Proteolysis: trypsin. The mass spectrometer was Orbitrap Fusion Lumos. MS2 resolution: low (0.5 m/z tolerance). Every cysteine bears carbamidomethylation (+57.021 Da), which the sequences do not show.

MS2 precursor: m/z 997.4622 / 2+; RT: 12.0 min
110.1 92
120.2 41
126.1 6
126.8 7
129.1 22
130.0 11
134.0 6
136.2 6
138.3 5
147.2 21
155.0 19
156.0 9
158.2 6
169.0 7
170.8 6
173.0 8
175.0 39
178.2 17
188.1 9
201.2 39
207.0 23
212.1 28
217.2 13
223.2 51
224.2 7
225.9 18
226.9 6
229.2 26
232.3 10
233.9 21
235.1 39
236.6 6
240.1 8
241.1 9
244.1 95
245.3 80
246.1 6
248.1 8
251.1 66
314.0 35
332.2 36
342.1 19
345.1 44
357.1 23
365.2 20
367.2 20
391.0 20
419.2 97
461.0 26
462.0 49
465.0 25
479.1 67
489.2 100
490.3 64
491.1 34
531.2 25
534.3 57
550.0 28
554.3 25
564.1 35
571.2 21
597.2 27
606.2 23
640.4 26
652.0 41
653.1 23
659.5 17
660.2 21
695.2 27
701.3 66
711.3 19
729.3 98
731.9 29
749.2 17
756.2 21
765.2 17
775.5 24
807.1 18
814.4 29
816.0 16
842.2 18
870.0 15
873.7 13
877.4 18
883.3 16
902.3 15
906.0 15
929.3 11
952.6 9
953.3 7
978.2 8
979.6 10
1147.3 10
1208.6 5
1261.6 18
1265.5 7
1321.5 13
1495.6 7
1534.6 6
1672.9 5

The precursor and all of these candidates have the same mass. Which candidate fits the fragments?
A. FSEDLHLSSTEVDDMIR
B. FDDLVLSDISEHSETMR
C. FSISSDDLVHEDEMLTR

The answer is A.

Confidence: 99%
Assigned peaks:
  110.1 immonium H
  158.2 y1-NH3
  175.0 y1
  207.0 a2
  217.2 b2-H2O
  235.1 b2
  419.2 y3
  461.0 b4-H2O
  479.1 b4
  534.3 y4
  701.3 a6
  711.3 b6-H2O
  729.3 b6
  814.4 a7
  816.0 y14^2+
  877.4 y7
  929.3 b8
  1265.5 y11